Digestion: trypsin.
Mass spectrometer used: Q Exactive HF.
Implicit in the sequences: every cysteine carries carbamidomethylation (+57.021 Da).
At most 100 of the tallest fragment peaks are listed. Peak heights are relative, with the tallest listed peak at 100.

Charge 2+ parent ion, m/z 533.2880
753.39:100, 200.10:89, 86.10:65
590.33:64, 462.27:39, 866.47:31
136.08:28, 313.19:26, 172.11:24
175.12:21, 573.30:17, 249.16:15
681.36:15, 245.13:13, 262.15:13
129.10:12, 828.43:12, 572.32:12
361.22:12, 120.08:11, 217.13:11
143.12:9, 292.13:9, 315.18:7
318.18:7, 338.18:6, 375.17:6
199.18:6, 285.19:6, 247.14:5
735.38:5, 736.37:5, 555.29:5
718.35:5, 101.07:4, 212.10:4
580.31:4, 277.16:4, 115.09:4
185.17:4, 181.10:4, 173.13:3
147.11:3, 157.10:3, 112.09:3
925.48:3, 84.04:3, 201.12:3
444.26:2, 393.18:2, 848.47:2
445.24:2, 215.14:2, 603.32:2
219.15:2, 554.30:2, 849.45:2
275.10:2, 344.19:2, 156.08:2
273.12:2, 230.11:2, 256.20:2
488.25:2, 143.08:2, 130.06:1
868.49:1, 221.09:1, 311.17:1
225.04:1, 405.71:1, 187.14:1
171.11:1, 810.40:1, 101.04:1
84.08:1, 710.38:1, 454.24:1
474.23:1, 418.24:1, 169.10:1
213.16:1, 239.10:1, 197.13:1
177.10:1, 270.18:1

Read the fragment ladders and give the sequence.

A neutral mass of 1064.561 Da follows from the precursor at m/z 533.2880 with charge 2+.

y ladder, starting at 19.018 for water plus a proton, read from the C-terminus:
y1 175.12: +156.10 = R
y2 262.15: +87.03 = S
y3 361.22: +99.07 = V
y4 462.27: +101.05 = T
y5 590.33: +128.06 = Q
y6 753.39: +163.06 = Y
y7 866.47: +113.08 = L/I
Subtract the last y ion from the whole peptide (MH+): 199.10 = a gap that fits A + Q (order open)

b ladder, starting at 1.007 for a proton, read from the N-terminus:
b1 101.04: +100.03 = G with the terminal +43.01
b2 200.10: +99.06 = V
b3 313.19: +113.09 = L/I

For the matched peptide, (+43.01)-GVLYQTVSR, the calculated mass is 1064.561 Da. The ladders do not distinguish L from I.

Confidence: very likely, 90%
Annotated peaks: y1 175.12, y2 262.15, y3 361.22, y4 462.27, y5 590.33, y6 753.39, y7 866.47, b1 101.04, b2 200.10, b3 313.19, y2-NH3 245.13, y3-NH3 344.19, y4-H2O 444.26, y4-NH3 445.24, y5-H2O 572.32, y5-NH3 573.30, y6-H2O 735.38, y6-NH3 736.37, y7-H2O 848.47, y7-NH3 849.45, a2 172.11, a3 285.19, int(TV-CO) 173.13, int(VL-CO) 185.17, int(TV) 201.12, int(QT-H2O) 212.10, int(VL) 213.16, int(QT) 230.11, int(LY-CO) 249.16, int(LY) 277.16, int(YQ) 292.13, int(YQT-H2O) 375.17, int(YQT) 393.18, imm. Q-NH3 84.04, imm. L/I 86.10, imm. Q 101.07, imm. R-NH3 112.09, imm. Y 136.08